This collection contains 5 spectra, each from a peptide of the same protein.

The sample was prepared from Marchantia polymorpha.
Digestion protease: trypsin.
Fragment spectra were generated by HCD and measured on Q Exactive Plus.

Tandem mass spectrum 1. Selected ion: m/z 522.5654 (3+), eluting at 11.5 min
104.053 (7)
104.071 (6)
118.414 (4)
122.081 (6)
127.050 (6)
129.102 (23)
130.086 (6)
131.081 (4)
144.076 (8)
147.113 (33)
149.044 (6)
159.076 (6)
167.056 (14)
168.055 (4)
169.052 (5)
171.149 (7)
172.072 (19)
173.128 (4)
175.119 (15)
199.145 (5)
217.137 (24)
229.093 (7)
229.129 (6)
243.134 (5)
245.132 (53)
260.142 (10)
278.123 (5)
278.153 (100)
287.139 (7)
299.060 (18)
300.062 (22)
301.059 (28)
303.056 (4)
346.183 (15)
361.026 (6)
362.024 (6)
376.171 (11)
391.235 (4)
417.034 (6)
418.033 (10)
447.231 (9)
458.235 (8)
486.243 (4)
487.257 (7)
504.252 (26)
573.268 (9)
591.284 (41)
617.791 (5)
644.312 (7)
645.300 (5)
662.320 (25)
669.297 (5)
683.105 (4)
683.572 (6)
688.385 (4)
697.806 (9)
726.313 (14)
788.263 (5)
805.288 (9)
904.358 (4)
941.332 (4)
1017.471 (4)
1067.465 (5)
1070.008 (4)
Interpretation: NGGCDRDSVASGTGNR
Confidence: strong
Peak annotations: a(2) 144.076 | b(2) 172.072 | y(1) 175.119 | b(3) 229.093 | y(6)-H2O++ 287.139 | y(3) 346.183 | y(4) 447.231 | internal RDSV 458.235 | y(5)-H2O 486.243 | y(5) 504.252 | y(6)-H2O 573.268 | y(6) 591.284 | y(12)++ 617.791 | y(7)-H2O 644.312 | y(7)-NH3 645.300 | y(7) 662.320 | y(13)++ 669.297 | y(14)++ 697.806 | y(15)++ 726.313 | b(8)-NH3 788.263 | b(8) 805.288 | b(9) 904.358

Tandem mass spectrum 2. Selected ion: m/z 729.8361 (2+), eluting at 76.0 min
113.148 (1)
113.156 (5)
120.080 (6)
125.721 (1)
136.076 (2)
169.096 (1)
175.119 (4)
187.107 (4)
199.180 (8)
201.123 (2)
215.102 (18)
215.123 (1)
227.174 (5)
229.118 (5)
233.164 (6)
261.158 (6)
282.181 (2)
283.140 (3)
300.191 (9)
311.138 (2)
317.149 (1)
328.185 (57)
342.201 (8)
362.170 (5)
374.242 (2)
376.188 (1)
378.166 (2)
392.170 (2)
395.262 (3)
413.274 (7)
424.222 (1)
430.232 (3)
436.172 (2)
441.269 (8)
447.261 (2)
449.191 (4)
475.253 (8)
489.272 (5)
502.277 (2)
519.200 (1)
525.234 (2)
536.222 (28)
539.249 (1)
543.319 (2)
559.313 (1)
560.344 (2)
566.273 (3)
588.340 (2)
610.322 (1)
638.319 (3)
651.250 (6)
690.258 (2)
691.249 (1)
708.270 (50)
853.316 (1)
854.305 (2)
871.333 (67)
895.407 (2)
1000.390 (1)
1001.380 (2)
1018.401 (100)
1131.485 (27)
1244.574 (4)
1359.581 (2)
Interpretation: VDIIFYGDSGGC[Carbamidomethyl]R
Confidence: very strong
Peak annotations: imm. F 120.080 | imm. Y 136.076 | y(1) 175.119 | a(2) 187.107 | internal II-CO 199.180 | internal DI-CO 201.123 | b(2) 215.102 | internal II 227.174 | internal DI 229.118 | internal IF-CO 233.164 | internal IF 261.158 | a(3) 300.191 | internal FY 311.138 | b(3) 328.185 | internal DII 342.201 | internal IIF 374.242 | y(3) 392.170 | a(4) 413.274 | internal IFY 424.222 | y(8)++ 436.172 | b(4) 441.269 | y(4) 449.191 | internal DIIF 489.272 | y(5)-NH3 519.200 | y(5) 536.222 | a(5) 560.344 | b(5) 588.340 | y(6) 651.250 | y(7)-H2O 690.258 | y(7)-NH3 691.249 | y(7) 708.270 | y(8)-H2O 853.316 | y(8)-NH3 854.305 | y(8) 871.333 | y(9)-H2O 1000.390 | y(9)-NH3 1001.380 | y(9) 1018.401 | y(10) 1131.485 | y(11) 1244.574

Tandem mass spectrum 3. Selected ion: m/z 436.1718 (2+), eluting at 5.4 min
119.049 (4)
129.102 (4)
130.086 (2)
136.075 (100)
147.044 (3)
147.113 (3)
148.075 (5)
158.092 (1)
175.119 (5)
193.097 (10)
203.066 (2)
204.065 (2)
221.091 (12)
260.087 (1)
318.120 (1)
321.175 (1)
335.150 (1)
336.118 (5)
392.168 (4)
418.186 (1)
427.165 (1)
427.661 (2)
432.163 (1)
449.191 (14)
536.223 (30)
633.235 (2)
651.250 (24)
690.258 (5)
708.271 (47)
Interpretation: YGDSGGC[Carbamidomethyl]R
Confidence: very strong
Peak annotations: imm. Y 136.075 | y(1)-NH3 158.092 | y(1) 175.119 | a(2) 193.097 | internal DS 203.066 | b(2) 221.091 | internal GDS 260.087 | y(2)-NH3 318.120 | y(2) 335.150 | b(3) 336.118 | y(3) 392.168 | precursor-H2O++ 427.165 | precursor-NH3++ 427.661 | y(4)-NH3 432.163 | y(4) 449.191 | y(5) 536.223 | y(6)-H2O 633.235 | y(6) 651.250 | y(7)-H2O 690.258 | y(7) 708.271

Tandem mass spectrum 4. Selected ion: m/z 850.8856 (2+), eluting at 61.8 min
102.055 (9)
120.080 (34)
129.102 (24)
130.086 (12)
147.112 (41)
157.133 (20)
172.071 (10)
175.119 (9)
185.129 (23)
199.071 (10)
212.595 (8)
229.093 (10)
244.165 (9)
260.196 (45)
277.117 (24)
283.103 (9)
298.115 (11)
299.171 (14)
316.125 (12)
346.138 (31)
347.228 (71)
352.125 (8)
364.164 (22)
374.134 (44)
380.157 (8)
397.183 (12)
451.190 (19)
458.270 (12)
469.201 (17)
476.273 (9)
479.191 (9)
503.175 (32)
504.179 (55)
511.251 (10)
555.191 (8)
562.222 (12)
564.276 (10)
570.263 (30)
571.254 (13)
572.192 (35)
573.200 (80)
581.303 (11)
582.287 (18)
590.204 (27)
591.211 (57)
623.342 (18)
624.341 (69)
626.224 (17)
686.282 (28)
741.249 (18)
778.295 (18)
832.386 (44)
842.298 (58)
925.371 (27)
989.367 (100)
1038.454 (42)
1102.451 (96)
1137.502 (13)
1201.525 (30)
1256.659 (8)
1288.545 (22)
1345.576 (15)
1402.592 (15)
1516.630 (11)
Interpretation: IANGGSVLFTDM[Oxidation]DGC[Carbamidomethyl]K
Confidence: very strong
Peak annotations: imm. F 120.080 | y(1)-H2O 129.102 | y(1)-NH3 130.086 | y(1) 147.112 | a(2) 157.133 | b(2) 185.129 | internal NGG 229.093 | b(3) 299.171 | internal NGGS 316.125 | y(3) 364.164 | y(4) 479.191 | b(7)-H2O 581.303 | b(7)-NH3 582.287 | y(5) 626.224 | y(6) 741.249 | y(7) 842.298 | y(8)-CH4SO 925.371 | y(8) 989.367 | y(9)-CH4SO 1038.454 | y(9) 1102.451 | y(10) 1201.525 | y(11) 1288.545 | y(12) 1345.576 | y(13) 1402.592 | y(14) 1516.630

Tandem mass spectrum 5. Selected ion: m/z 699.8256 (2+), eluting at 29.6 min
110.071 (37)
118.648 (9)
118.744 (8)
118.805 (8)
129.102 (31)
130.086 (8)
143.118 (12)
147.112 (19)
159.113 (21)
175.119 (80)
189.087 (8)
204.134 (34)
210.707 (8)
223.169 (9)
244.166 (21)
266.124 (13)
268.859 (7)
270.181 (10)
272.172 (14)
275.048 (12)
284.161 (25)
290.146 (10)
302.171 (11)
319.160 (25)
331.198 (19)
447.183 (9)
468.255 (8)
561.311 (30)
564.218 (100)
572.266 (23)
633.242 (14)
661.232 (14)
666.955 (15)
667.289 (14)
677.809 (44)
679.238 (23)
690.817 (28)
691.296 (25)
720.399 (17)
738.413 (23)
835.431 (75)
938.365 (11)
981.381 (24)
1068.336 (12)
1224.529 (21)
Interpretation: TSLVYRN[Deamidated]GGC[Carbamidomethyl]DR
Confidence: very strong
Peak annotations: y(1) 175.119 | b(2) 189.087 | b(3)-H2O 284.161 | y(2) 290.146 | b(3) 302.171 | y(5) 564.218 | y(6)-H2O 661.232 | y(6) 679.238 | precursor-H2O++ 690.817 | b(6) 720.399 | b(7) 835.431 | y(8)-NH3 981.381 | b(11) 1224.529

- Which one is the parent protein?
  Uncharacterized protein (AXG93_2193s1040, A0A176VRI4).

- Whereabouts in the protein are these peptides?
  VDIIFYGDSGGCR (28-40), YGDSGGCR (33-40), IANGGSVLFTDMDGCK (56-71), TSLVYRNGGCDR (72-83), NGGCDRDSVASGTGNR (78-93).

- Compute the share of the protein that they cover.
  The sequence coverage is 51 of 322 residues, equal to 16%.